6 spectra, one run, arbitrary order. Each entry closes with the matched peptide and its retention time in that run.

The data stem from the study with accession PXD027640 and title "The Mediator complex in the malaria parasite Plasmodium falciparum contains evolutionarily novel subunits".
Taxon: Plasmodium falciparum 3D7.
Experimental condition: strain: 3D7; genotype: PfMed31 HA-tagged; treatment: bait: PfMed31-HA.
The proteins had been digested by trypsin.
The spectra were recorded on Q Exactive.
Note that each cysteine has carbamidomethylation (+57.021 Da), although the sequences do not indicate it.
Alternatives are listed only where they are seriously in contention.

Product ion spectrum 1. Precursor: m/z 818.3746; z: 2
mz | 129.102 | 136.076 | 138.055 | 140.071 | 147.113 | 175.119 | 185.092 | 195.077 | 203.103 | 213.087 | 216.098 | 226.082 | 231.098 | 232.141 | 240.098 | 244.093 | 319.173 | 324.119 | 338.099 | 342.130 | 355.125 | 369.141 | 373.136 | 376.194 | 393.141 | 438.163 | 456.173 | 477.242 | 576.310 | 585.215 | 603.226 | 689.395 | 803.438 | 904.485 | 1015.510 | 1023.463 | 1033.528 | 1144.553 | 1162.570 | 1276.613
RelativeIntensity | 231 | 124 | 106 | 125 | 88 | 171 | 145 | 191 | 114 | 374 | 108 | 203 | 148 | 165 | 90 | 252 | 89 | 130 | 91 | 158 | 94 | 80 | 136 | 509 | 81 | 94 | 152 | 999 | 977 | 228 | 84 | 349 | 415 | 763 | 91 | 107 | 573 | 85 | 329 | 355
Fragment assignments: 175.119 (y_1 +R), 232.141 (y_2 +G), 319.173 (y_3 +S), 376.194 (y_4 +G), 477.242 (y_5 +T), 576.310 (y_6 +V), 689.395 (y_7 +I), 803.438 (y_8 +N), 904.485 (y_9 +T), 1033.528 (y_10 +E), 1162.570 (y_11 +E), 1276.613 (y_12 +N), 231.098 (b_2 +ET), 603.226 (b_5 +ENE), 1015.510 (y_10-H2O), 1144.553 (y_11-H2O), 213.087 (b_2-H2O), 342.130 (b_3-H2O), 456.173 (b_4-H2O), 585.215 (b_5-H2O), 203.103 (a_2), 216.098 (int. TN), 226.082 (int. EN-H2O), 244.093 (int. EN), 355.125 (int. ENE-H2O), 373.136 (int. ENE)
Candidate peptides:
1) ETENEETNIVTGSGR, high
Eluted at 14.3 min

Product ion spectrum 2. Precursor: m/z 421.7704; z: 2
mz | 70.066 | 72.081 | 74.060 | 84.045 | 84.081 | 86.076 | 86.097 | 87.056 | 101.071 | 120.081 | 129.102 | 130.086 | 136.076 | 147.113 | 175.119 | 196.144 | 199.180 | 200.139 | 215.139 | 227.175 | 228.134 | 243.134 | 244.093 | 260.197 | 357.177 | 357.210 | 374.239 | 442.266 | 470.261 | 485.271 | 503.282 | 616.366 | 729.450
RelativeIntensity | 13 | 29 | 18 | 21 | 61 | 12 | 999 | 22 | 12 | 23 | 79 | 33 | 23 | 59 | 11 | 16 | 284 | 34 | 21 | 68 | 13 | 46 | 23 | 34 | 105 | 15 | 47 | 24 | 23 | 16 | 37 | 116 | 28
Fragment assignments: 147.113 (y_1 +K), 260.197 (y_2 +I), 374.239 (y_3 +N), 503.282 (y_4 +E), 616.366 (y_5 +L), 729.450 (y_6 +L), 227.175 (b_2 +LL), 129.102 (y_1-H2O), 130.086 (y_1-NH3), 357.210 (y_3-NH3), 485.271 (y_4-H2O), 199.180 (a_2), 200.139 (int. NI-CO), 215.139 (int. LE-CO), 228.134 (int. NI), 243.134 (int. LE), 244.093 (int. EN), 357.177 (int. LEN), 470.261 (int. LLEN), 84.045 (Imm-E-H2O), 84.081 (Imm-K-NH3), 86.097 (Imm-L/I), 87.056 (Imm-N)
Candidate peptides:
1) LLLENIK, high
Eluted at 23.1 min

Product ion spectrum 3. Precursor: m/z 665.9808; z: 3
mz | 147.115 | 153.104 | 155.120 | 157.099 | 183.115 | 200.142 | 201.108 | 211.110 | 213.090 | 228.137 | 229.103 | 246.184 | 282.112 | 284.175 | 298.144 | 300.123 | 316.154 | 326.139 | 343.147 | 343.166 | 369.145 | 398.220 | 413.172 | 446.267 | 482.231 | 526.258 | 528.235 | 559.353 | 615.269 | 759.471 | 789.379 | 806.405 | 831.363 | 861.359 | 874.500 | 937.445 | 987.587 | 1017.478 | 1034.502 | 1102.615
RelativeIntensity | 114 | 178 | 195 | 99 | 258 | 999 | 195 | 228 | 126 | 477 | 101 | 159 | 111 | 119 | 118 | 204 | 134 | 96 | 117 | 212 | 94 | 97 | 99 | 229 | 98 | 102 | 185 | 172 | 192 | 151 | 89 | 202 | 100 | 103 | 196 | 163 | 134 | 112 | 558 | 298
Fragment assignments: 147.115 (y_1 +K), 284.175 (y_2 +H), 398.220 (y_3 +N), 806.405 (y_6 +NFF), 937.445 (y_7 +M), 1034.502 (y_8 +P), 300.123 (b_3 +SPD), 615.269 (b_6 +SLD), 789.379 (y_6-NH3), 1017.478 (y_8-NH3), 282.112 (b_3-H2O), 369.145 (b_4-H2O), 482.231 (b_5-H2O), 831.363 (b_8-H2O), 157.099 (a_2), 298.144 (int. DSL-H2O), 316.154 (int. DSL), 343.147 (int. PMN), 528.235 (int. PDSLD)
Candidate peptides:
1) SPDSLDFSIPMNFFNHK, high
Eluted at 45.2 min

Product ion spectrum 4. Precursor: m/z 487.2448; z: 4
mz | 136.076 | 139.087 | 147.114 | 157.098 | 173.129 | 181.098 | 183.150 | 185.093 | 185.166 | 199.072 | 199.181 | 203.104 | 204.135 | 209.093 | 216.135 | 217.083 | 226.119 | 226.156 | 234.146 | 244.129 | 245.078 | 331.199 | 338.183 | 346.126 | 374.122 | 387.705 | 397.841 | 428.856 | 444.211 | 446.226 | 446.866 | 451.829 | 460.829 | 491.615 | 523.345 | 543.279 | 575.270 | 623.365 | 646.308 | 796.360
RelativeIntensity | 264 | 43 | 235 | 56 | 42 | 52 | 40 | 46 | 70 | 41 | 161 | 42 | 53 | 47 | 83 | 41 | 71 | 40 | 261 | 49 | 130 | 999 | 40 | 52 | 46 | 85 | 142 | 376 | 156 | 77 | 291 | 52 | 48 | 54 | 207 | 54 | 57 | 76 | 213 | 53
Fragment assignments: 147.114 (y_1 +K), 234.146 (y_2 +S), 331.199 (y_3 +P), 446.226 (y_4 +D), 575.270 (y_5 +E), 646.308 (y_6 +A), 387.705 (y_7^2 +K), 796.360 (y_14^2), 216.135 (y_2-H2O), 157.098 (y_3-H2O^2), 199.181 (a_2), 185.093 (int. PS), 217.083 (int. DE-CO), 244.129 (int. KD), 245.078 (int. DE), 346.126 (int. TED), 374.122 (int. DEE), 444.211 (int. KAED)
Candidate peptides:
1) ILKDEETEDVKAEDPSK, high
Eluted at 9.2 min

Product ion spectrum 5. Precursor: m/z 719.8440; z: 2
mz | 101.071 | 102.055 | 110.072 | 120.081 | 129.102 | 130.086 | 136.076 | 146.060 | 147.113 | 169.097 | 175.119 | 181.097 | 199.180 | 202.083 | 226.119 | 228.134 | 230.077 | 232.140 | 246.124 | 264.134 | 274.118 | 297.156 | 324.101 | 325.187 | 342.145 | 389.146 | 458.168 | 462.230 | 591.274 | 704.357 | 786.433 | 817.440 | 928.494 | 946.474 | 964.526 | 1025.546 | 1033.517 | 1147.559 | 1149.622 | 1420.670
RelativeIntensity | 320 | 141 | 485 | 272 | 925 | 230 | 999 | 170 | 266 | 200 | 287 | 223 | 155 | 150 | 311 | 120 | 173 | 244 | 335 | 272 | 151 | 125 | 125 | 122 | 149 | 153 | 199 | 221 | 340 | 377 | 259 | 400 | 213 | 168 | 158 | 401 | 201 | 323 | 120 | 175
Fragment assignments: 175.119 (y_1 +R), 232.140 (y_2 +G), 462.230 (y_4 +TE), 591.274 (y_5 +E), 704.357 (y_6 +I), 817.440 (y_7 +L), 1033.517 (y_9 +SE), 1147.559 (y_10 +N), 274.118 (b_2-H2O), 389.146 (b_3-NH3), 101.071 (a_1), 264.134 (a_2), 202.083 (int. NS), 102.055 (Imm-E), 136.076 (Imm-Y)
Candidate peptides:
1) QYNSELIETEGR, high
Eluted at 18.3 min

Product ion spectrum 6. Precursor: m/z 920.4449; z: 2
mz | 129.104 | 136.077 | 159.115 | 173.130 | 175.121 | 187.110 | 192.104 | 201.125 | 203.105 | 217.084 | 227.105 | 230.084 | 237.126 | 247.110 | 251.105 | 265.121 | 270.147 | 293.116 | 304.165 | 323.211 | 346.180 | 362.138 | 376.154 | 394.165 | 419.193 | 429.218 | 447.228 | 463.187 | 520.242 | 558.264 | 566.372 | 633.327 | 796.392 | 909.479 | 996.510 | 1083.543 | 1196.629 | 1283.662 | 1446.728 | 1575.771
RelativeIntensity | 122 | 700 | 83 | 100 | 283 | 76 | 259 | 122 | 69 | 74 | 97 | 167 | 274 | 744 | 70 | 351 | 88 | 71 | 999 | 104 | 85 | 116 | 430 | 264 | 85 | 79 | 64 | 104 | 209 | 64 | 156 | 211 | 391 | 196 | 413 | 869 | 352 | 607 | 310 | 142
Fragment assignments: 175.121 (y_1 +R), 304.165 (y_2 +E), 419.193 (y_3 +D), 520.242 (y_4 +T), 633.327 (y_5 +I), 796.392 (y_6 +Y), 909.479 (y_7 +L), 996.510 (y_8 +S), 1083.543 (y_9 +S), 1196.629 (y_10 +L), 1283.662 (y_11 +S), 1446.728 (y_12 +Y), 1575.771 (y_13 +E), 265.121 (b_2 +YT), 394.165 (b_3 +E), 247.110 (b_2-H2O), 376.154 (b_3-H2O), 237.126 (a_2), 173.130 (int. SL-CO), 201.125 (int. SL), 217.084 (int. TD), 251.105 (int. YS), 293.116 (int. EY), 136.077 (Imm-Y)
Candidate peptides:
1) YTEYSLSSLYITDER, fairly high
Eluted at 40.1 min